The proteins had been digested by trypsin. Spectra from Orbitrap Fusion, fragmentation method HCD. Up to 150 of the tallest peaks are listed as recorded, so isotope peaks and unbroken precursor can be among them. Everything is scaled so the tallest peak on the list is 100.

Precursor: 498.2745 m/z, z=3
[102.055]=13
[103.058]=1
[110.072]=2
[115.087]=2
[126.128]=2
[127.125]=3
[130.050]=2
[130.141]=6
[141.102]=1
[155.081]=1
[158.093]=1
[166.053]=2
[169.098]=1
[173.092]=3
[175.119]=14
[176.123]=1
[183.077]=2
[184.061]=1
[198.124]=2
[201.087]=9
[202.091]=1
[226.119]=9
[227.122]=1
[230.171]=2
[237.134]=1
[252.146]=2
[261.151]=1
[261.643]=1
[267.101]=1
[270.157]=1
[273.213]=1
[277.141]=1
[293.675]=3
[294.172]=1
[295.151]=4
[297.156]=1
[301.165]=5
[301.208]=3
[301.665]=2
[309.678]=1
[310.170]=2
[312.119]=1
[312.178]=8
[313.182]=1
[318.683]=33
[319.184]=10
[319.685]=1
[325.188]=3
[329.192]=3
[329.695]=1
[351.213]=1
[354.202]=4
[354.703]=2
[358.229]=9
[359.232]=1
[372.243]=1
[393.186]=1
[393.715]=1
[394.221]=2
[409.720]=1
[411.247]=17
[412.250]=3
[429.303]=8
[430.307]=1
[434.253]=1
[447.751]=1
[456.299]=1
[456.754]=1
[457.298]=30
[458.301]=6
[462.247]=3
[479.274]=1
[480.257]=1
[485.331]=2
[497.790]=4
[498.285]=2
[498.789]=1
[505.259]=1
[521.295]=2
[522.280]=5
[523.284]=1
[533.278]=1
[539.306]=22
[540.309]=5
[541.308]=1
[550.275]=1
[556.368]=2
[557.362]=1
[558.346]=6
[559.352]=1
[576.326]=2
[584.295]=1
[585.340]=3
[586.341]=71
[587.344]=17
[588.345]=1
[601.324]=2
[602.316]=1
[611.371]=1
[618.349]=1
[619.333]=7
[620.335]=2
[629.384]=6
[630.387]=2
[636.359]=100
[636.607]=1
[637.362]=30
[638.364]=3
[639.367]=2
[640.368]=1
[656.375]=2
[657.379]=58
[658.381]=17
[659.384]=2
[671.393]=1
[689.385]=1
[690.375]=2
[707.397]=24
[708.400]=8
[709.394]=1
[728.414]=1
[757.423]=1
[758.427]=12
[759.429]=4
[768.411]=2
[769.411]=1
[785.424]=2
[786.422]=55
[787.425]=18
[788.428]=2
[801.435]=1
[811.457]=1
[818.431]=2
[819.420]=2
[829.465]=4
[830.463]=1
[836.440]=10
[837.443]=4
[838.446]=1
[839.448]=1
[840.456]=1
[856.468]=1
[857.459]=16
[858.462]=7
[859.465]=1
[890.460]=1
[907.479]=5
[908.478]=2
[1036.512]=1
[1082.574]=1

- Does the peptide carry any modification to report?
  Reportable modification: yes; a TMT 6/10/11-plex tag on the N-terminus.

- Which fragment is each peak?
  175.119 y1, 312.178 y2, 411.247 y3, 539.306 y4, 270.157 y4(2+), 636.359 y5, 318.683 y5(2+), 707.397 y6, 354.202 y6(2+), 836.440 y7, 907.479 y8, 1036.512 y9, 301.208 b1, 358.229 b2, 457.298 b3, 586.341 b4, 657.379 b5, 786.422 b6, 857.459 b7, 1082.574 b9, 158.093 y1-NH3, 295.151 y2-NH3, 394.221 y3-NH3, 521.295 y4-H2O, 522.280 y4-NH3, 261.643 y4-NH3(2+), 619.333 y5-NH3, 310.170 y5-NH3(2+), 690.375 y6-NH3, 818.431 y7-H2O, 819.420 y7-NH3, 409.720 y7-H2O(2+), 768.411 b6-H2O, 839.448 b7-H2O, 273.213 a1, 429.303 a3, 558.346 a4, 629.384 a5, 758.427 a6, 829.465 a7, 141.102 internal AP-CO, 169.098 internal AP, 173.092 internal EA-CO, 183.077 internal EA-H2O, 198.124 internal PQ-CO, 201.087 internal EA, 226.119 internal PQ, 237.134 internal VH, 297.156 internal APQ, 325.188 internal PQV, 462.247 internal PQVH, 102.055 immonium E, 110.072 immonium H, 230.171 intact tag, 126.128 reporter, 127.125 reporter, 130.141 reporter, 103.058 immonium E M+1, 176.123 y1 M+1, 202.091 internal EA M+1, 227.122 internal PQ M+1, 313.182 y2 M+1, 319.184 y5(2+) M+1, 319.685 y5(2+) M+2, 354.703 y6(2+) M+1, 359.232 b2 M+1, 412.250 y3 M+1, 430.307 a3 M+1, 458.301 b3 M+1, 523.284 y4-NH3 M+1, 540.309 y4 M+1, 541.308 y4 M+2, 559.352 a4 M+1, 587.344 b4 M+1, 588.345 b4 M+2, 620.335 y5-NH3 M+1, 630.387 a5 M+1, 637.362 y5 M+1, 638.364 y5 M+2, 639.367 y5 M+3, 658.381 b5 M+1, 659.384 b5 M+2, 708.400 y6 M+1, 759.429 a6 M+1, 769.411 b6-H2O M+1, 787.425 b6 M+1, 788.428 b6 M+2, 830.463 a7 M+1, 837.443 y7 M+1, 838.446 y7 M+2, 840.456 b7-H2O M+1, 858.462 b7 M+1, 859.465 b7 M+2, 908.478 y8 M+1

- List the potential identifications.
  [+229.1629]-AGVEAEAPQVHR
Match probability: 99%

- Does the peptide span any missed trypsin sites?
  The peptide contains none.

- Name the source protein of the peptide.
  Small ribosomal subunit protein uS10 domain-containing protein (CHLRE_16g660150v5, A0A2K3CTK0), residues 10 to 21.

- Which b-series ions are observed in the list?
  b1, b2, b3, b4, b5, b6, b7 and b9.

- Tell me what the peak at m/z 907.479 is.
  The peak at m/z 907.479 is the ion y8, which here means the last 8 residues (AEAPQVHR), charge 1+.